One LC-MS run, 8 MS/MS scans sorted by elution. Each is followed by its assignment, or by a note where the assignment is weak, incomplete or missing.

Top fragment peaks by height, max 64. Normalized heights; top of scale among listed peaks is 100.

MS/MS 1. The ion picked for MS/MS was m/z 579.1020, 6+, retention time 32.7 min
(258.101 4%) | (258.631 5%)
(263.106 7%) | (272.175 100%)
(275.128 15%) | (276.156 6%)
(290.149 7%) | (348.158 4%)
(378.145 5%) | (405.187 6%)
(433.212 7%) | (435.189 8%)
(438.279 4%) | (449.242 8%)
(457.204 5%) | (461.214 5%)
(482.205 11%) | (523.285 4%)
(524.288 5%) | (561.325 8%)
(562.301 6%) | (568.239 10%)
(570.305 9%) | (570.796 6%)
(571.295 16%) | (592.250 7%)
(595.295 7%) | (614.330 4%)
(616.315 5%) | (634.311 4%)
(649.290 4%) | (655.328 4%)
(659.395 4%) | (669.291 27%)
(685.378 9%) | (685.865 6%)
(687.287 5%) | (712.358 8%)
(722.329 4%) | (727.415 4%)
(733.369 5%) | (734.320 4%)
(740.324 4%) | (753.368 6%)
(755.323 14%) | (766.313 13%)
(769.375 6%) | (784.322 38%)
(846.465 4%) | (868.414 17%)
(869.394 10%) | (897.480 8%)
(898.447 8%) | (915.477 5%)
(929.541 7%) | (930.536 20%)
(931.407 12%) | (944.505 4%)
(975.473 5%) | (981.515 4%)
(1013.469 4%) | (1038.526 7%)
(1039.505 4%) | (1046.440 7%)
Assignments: 272.175 = y2, 275.128 = b2, 755.323 = b5, 435.189 = b6++, 592.250 = b4, 433.212 = a3, 753.368 = y7, 616.315 = y6, 687.287 = b16+++, 461.214 = b3, 655.328 = y12++
Top hit: HHWMYNATSYHHSYEDTGLLC(cam)IHASADPR
Match probability: 90%
Alternatives: none
Precursor mass error: +15.3 ppm | Matched intensity: 30%

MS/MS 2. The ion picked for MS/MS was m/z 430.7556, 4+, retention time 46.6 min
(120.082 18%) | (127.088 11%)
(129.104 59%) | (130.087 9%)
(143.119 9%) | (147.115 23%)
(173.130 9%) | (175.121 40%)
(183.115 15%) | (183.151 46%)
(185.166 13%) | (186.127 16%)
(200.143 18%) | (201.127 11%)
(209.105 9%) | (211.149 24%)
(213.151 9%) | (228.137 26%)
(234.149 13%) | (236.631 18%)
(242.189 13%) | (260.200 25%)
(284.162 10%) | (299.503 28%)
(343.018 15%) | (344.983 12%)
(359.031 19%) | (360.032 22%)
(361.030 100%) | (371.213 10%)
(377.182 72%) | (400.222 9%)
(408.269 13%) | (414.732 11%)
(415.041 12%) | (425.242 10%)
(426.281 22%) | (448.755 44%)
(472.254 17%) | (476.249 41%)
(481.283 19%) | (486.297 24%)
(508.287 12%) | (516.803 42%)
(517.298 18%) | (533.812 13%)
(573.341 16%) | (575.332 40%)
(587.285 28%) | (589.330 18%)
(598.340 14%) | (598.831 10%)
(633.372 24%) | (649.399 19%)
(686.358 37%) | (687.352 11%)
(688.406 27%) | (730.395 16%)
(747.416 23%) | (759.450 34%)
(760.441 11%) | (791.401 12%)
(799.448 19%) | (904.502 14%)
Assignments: 377.182 = y3, 448.755 = y8++, 516.803 = b10++, 476.249 = y4, 175.121 = y1, 575.332 = y5, 759.450 = y7, 299.503 = y8+++, 688.406 = y6, 426.281 = b4, 481.283 = b9++, 589.330 = y11-H2O++, 573.341 = b11++, 598.340 = y11++, 242.189 = b2, 533.812 = y10++, 408.269 = b4-H2O, 508.287 = b10-NH3++, 284.162 = int PSV, 371.213 = y7-H2O++
Top hit: KLPSVEGLHAIVVSDR
Match probability: 99%
Alternatives: none
Precursor mass error: +14.7 ppm | Matched intensity: 38%

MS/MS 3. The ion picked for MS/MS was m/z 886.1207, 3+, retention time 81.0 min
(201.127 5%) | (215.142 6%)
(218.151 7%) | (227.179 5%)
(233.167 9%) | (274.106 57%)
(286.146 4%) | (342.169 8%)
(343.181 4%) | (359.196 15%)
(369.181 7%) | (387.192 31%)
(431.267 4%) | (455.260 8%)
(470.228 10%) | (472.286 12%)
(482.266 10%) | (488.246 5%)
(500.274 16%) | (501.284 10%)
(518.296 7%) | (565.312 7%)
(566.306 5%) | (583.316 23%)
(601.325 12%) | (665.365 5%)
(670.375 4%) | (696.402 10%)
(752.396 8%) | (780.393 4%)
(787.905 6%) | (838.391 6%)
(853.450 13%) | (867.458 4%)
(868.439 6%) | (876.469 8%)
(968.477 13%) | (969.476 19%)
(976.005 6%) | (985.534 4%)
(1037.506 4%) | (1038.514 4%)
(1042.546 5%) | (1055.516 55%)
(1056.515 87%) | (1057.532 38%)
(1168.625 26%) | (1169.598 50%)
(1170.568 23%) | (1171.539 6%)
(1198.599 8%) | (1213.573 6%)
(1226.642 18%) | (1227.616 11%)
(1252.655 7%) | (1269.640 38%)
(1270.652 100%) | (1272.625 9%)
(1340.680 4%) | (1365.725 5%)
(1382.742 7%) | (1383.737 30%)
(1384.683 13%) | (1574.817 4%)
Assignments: 1055.516 = b20++, 1057.532 = y19++, 1226.642 = y12, 233.167 = a2, 1198.599 = y22++, 976.005 = y18++, 787.905 = y15++, 1042.546 = y10, 1340.680 = y13, 985.534 = y9, 1574.817 = y15, 780.393 = y21+++
Top hit: FLGPQYFQTPHNPSGPGLGNQLMR
Match probability: 90%
Alternatives: none
Precursor mass error: +14.5 ppm | Matched intensity: 17%

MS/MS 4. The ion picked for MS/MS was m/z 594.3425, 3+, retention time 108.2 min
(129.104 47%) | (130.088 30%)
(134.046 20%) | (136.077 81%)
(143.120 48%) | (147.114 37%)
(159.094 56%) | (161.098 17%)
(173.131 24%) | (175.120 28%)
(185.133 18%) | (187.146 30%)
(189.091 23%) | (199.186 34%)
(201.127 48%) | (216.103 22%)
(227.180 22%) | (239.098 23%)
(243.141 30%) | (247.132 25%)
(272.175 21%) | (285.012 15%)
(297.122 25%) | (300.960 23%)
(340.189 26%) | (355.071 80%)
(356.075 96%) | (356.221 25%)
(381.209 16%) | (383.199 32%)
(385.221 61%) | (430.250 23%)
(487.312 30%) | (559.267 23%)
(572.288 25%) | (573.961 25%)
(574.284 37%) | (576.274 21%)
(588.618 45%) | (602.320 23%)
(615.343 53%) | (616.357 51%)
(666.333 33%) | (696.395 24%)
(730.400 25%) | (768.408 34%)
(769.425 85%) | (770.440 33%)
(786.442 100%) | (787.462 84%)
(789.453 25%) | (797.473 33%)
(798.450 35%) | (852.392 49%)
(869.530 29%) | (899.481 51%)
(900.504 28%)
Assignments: 769.425 = y6, 385.221 = y6++, 159.094 = imm(W), 899.481 = b9, 129.104 = y1-H2O, 147.114 = y1, 768.408 = b8-H2O, 130.088 = y1-NH3, 430.250 = y3, 602.320 = b6, 272.175 = y4++
Top hit: KSGSELPSILPEIWPK
Match probability: 90%
Alternatives: none
Precursor mass error: +16.0 ppm | Matched intensity: 22%

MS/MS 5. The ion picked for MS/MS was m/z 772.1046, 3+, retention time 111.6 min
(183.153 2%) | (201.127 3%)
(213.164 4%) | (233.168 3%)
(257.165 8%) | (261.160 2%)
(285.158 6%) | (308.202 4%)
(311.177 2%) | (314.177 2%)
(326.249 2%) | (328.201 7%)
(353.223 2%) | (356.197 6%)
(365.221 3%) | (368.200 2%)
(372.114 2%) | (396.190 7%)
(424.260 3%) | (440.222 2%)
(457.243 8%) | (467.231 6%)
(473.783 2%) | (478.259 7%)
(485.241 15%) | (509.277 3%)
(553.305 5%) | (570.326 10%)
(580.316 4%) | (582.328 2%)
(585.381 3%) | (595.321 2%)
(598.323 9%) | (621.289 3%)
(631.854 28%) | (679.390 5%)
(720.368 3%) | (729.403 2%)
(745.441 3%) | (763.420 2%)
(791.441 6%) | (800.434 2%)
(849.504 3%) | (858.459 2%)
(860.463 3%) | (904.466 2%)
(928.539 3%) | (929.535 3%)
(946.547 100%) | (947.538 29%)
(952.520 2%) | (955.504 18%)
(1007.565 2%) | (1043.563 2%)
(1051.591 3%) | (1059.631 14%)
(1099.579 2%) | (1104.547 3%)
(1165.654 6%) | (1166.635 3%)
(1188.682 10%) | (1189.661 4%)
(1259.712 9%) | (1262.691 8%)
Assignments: 631.854 = b12++, 1262.691 = b12, 1189.661 = y10, 201.127 = a2, 595.321 = y10++, 952.520 = b18++, 1043.563 = y19++
Top hit: DLSQIAGALQKHKALEAEVHR
Match probability: 45%
Alternatives: FIPLSEPAPVPPIPNEQQLAR via the M+1 peak - 20%

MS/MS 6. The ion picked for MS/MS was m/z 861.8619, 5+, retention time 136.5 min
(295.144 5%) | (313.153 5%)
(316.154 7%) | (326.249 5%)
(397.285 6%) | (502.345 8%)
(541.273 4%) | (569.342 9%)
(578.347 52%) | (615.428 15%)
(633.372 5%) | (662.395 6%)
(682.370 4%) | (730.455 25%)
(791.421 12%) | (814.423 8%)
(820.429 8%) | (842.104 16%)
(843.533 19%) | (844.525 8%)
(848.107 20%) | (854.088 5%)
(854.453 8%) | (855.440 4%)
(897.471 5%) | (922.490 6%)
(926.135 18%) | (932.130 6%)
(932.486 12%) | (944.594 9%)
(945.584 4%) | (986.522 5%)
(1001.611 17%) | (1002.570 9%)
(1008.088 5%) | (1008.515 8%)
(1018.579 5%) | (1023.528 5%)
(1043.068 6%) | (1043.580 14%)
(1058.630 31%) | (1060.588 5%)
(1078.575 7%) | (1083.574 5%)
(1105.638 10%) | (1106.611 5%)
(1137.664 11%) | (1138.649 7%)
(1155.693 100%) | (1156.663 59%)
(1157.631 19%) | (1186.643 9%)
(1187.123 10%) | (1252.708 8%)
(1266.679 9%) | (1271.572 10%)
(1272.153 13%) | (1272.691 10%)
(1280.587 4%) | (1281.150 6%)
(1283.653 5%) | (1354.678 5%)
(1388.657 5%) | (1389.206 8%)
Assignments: 1155.693 = y11, 578.347 = y11++, 1058.630 = y10, 730.455 = y6, 843.533 = y7, 1001.611 = y9, 615.428 = y5, 1272.153 = b22-NH3++, 791.421 = y15-NH3++, 1137.664 = y11-H2O, 944.594 = y8, 569.342 = y11-H2O++, 502.345 = y4, 1389.206 = b24-NH3++, 820.429 = b21+++, 1078.575 = b18++, 1138.649 = y11-NH3, 316.154 = int SLD, 922.490 = b15++, 1043.068 = b17++, 932.130 = b24+++, 397.285 = b4, 633.372 = y12-H2O++, 1083.574 = b9, 986.522 = b16++, 313.153 = int PGGT, 326.249 = b3, 541.273 = int PGGTLD
Top hit: VLLALFC(cam)HEPC(cam)RPLHQLATDSTFSLDQPGGTLDLTLIR
Match probability: 90%
Alternatives: none
Precursor mass error: +15.0 ppm | Matched intensity: 54%

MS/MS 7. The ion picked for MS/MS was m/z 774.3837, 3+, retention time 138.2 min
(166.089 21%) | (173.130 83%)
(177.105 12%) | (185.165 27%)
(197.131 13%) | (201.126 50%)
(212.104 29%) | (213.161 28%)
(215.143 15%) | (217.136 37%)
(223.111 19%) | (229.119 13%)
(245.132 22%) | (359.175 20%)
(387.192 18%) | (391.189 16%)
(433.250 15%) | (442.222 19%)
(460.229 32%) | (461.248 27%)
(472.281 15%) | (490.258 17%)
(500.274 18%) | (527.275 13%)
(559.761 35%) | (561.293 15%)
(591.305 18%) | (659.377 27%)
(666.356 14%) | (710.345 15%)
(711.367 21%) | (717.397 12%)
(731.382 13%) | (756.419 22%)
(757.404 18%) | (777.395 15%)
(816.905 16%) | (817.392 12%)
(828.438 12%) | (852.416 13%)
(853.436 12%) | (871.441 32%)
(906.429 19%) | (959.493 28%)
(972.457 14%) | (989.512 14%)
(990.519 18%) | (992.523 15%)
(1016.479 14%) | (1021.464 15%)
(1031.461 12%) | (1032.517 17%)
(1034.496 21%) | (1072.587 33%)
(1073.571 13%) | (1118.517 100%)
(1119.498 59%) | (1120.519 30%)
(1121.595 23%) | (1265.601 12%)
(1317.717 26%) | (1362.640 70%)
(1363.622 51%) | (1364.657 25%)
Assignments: 1118.517 = y9, 173.130 = a2, 1362.640 = y11, 201.126 = b2, 559.761 = y9++, 959.493 = b9, 711.367 = b7, 359.175 = int PNF, 906.429 = y7, 591.305 = y5, 387.192 = b4, 500.274 = b5, 490.258 = y4, 391.189 = y3, 1021.464 = y8, 777.395 = y6, 472.281 = a5, 1016.479 = y17-H2O++, 1265.601 = y10
Top hit: SLADLPNFTPFPDEWTVEDK
Match probability: 99%
Alternatives: none
Precursor mass error: +16.9 ppm | Matched intensity: 38%

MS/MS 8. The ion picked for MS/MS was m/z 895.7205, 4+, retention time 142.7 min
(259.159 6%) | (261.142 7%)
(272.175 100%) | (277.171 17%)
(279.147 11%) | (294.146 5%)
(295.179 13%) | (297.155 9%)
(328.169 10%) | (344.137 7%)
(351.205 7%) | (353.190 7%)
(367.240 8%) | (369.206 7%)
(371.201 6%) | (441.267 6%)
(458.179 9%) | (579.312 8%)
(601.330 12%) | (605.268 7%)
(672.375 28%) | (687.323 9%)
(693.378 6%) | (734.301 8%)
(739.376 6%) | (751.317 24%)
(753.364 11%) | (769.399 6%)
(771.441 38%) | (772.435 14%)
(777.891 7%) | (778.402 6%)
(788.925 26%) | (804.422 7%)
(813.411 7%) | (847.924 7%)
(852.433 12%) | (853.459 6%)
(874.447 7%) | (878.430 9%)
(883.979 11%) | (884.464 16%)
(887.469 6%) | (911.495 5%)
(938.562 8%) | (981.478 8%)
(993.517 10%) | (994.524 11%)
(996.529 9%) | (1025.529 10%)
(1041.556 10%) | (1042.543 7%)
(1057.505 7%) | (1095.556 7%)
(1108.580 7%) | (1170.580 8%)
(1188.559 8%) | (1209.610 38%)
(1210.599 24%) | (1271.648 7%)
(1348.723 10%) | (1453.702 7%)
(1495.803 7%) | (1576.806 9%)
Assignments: 272.175 = y2, 771.441 = y7, 1209.610 = b11, 672.375 = y6, 601.330 = y5, 852.433 = b8, 883.979 = y17++, 753.364 = b7, 1041.556 = y10, 328.169 = y6-NH3++, 579.312 = int PLGPVD, 981.478 = b9, 1453.702 = b13, 847.924 = b16-H2O++, 777.891 = b14++, 813.411 = b15++
Top hit: SLTAGWHVELDPFTASTPLGPVDFGNVVATLDPR
Match probability: 90%
Alternatives: none
Precursor mass error: +13.5 ppm | Matched intensity: 41%

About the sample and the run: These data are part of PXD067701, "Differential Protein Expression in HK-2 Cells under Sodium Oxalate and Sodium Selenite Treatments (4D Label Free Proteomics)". Organism(s): Homo sapiens. The sample: strain: HK-2; material: cells; treatment: sodium oxalate. The proteins underwent trypsin digestion. How were the spectra acquired? On Q Exactive, using HCD.